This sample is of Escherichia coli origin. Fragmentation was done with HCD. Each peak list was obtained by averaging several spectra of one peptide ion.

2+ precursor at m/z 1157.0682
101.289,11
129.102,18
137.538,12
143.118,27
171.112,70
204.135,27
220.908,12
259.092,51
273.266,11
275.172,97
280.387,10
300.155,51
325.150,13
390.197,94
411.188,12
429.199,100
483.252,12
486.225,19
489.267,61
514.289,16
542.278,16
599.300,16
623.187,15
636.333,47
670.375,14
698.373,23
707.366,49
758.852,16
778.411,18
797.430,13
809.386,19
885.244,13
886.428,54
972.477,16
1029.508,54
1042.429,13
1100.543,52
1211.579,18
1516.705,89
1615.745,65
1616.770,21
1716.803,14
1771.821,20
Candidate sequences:
- GLEEIGVVC(+57.02)QQAGGHAAFVDAGK	near certain
Modifications: carbamidomethylation on C9 | Share of listed intensity explained: 88% | Bond coverage: 17 of 22 | Protein: Tryptophanase (tnaA, P0A853) | Taxon: Escherichia coli | Order not shown by the fragments: G1-L2, C9-Q11, G14-H15, G22-K23
Explained peaks:
129.10,y(1)-18
143.12,a(2)
171.11,b(2)
204.14,y(2)
259.09,internal EE
275.17,y(3)
300.16,b(3)
390.20,y(4)
411.19,b(4)-18
429.20,b(4)
489.27,y(5)
514.29,a(5)
542.28,b(5)
599.30,b(6)
636.33,y(6)
670.38,a(7)
698.37,b(7)
707.37,y(7)
758.85,y(15)(2+)
778.41,y(8)
797.43,b(8)
886.43,y(18)(2+)
972.48,y(10)
1029.51,y(11)
1100.54,y(12)
1211.58,y(13)-17
1516.71,y(15)
1615.75,y(16)
1616.77,y(16)+i
1771.82,y(18)